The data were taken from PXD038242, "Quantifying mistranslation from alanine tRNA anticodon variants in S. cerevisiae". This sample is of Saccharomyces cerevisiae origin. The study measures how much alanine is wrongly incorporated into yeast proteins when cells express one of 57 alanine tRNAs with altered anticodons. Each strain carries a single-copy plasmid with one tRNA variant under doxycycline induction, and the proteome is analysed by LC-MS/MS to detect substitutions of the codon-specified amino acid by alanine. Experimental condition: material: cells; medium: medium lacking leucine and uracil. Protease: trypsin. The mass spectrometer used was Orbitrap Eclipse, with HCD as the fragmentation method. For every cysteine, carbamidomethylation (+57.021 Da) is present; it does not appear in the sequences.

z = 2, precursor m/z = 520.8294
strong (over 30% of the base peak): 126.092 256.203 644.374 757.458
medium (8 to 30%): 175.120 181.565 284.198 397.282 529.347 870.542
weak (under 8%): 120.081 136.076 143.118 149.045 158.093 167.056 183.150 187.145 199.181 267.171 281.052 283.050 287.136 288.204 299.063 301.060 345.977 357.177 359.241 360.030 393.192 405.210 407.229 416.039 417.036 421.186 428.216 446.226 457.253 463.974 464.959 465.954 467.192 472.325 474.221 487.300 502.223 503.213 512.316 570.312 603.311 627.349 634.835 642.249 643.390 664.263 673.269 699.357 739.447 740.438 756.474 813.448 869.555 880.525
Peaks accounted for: y1 +R at 175.12, y2 +I at 288.20, y5 +NEI at 644.37, y6 +L at 757.46, y7 +I at 870.54, b2 +K[Acetyl]I at 284.20, b3 +L at 397.28, y1-17 at 158.09, y5-17 at 627.35, y6-18 at 739.45, y6-17 at 740.44, b2-17 at 267.17, a1 at 143.12, a2 at 256.20, parent-17^2 at 512.32, internal-LNE at 357.18, immonium K(ac)-17 at 126.09
First choice: K[Acetyl]ILNEIIR
Match probability: 98%
Theoretical neutral mass: 1039.6390 Da; Error: +5.1 ppm; Share of listed intensity explained: 73%; Backbone bonds with an ion: 5 of 7; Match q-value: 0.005; Protein match: Protein SCP160 (SCP160, P06105); Residues: 1000-1007; Taxon: Saccharomyces cerevisiae